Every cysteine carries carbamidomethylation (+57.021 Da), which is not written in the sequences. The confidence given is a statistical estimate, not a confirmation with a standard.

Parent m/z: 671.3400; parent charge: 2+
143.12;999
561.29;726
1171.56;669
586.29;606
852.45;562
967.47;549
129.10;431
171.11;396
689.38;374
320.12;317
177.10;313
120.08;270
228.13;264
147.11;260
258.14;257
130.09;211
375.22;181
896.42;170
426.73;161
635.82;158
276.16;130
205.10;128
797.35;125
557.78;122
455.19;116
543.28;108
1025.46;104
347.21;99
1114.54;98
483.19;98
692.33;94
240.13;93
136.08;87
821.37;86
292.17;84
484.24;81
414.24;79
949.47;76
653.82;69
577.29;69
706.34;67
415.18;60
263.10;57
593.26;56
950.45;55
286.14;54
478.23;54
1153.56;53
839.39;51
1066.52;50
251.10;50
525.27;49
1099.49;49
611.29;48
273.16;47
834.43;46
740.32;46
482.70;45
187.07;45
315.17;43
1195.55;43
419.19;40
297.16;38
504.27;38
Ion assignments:
147.11  y1
276.16  y2
375.22  y3
504.27  y4
561.29  y5
689.38  y6
852.45  y7
426.73  y7 2+
967.47  y8
484.24  y8 2+
1114.54  y9
557.78  y9 2+
1171.56  y10
586.29  y10 2+
635.82  y11 2+
171.11  b2
228.13  b3
1066.52  b10
129.10  y1-H2O
130.09  y1-NH3
258.14  y2-H2O
543.28  y5-H2O
834.43  y7-H2O
949.47  y8-H2O
950.45  y8-NH3
1153.56  y10-H2O
143.12  a2
177.10  GF-CO internal
187.07  GE internal
205.10  GF internal
263.10  FD internal
286.14  GEV internal
292.17  YK internal
297.16  KGE-H2O internal
315.17  KGE internal
320.12  GFD internal
414.24  KGEV internal
415.18  GEVE internal
419.19  VGFD internal
478.23  YKGE internal
483.19  GFDY internal
120.08  imm(F)
136.08  imm(Y)
Putative peptide: AVGFDYKGEVEK (prob. 0.99)
Modified residues: none
Precursor error: +3.1 ppm
Backbone bonds with an ion: 11 of 11
Organism: Homo sapiens
Observed mass: 1340.665 Da
Residues the ladder does not order: none

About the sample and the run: Organism of origin: Homo sapiens. The data were collected using HCD fragmentation.